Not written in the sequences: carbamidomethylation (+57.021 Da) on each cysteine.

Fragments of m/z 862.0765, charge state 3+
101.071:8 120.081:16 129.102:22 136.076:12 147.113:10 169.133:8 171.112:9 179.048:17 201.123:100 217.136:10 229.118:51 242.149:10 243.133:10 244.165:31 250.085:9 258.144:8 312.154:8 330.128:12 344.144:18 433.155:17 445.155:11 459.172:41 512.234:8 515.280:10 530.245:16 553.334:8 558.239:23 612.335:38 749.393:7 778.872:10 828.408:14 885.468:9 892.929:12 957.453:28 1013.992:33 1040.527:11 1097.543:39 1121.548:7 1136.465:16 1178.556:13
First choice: DLDDVIEEVEDSKPDTTAPPSSPK (99%)
Modified residues: none
Explained intensity: 74%
Protein match: Calnexin (CANX, P27824)
Species: Homo sapiens
Interpreted peaks: 129.102 y1-H2O, 147.113 y1, 201.123 a2, 229.118 b2, 243.133 int(IE), 244.165 y2, 258.144 y5++, 330.128 int(DDV), 344.144 b3, 459.172 b4, 515.280 y5, 530.245 a5, 558.239 b5, 612.335 y6, 778.872 y15++, 828.408 y16++, 885.468 y9, 892.929 y17++, 957.453 y18++, 1013.992 y19++, 1097.543 y11, 1178.556 y22++

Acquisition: Sample source (organism): Homo sapiens. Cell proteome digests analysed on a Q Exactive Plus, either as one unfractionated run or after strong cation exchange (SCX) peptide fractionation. Peptide fragmentation: HCD.